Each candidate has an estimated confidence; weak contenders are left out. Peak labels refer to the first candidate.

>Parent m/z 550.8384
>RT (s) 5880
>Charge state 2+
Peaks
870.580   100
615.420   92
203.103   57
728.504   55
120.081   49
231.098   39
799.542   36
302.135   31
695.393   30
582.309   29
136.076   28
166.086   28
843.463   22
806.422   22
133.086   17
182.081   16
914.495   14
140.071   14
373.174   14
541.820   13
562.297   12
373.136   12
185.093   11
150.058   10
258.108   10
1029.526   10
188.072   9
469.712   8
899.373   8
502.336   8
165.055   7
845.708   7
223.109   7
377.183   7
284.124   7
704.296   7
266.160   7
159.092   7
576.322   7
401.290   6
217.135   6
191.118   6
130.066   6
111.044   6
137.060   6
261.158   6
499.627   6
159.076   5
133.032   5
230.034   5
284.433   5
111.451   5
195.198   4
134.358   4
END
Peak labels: 203.103 = a2, 231.098 = b2, 284.124 = b3-H2O, 302.135 = b3, 373.174 = b4, 401.290 = y3, 615.420 = y5, 728.504 = y6, 799.542 = y7, 870.580 = y8
Candidate: TEAAITILRI
Posterior probability: 99%
Precursor error: +1.9 ppm
Explained intensity: 46%
Bonds covered: 5 of 9
Species: Homo sapiens
Precursor neutral mass: 1099.662 Da
Order not fixed by the main ion series: T1-E2, T6-I7, L8-I10

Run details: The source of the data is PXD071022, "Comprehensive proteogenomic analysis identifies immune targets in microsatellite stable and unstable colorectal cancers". Sample species: Homo sapiens. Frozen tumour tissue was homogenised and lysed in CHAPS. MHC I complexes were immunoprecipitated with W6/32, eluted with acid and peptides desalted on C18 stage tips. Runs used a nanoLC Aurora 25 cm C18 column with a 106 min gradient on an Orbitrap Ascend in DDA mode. Conditions of this sample: material: primary tumor tissue (sigmoid colon); clinical group: colon adenocarcinoma; extract: HLA class I peptides (W6/32 immunoprecipitation). Take into account that no protease digestion was applied to these peptides. Spectra were acquired on Orbitrap Ascend.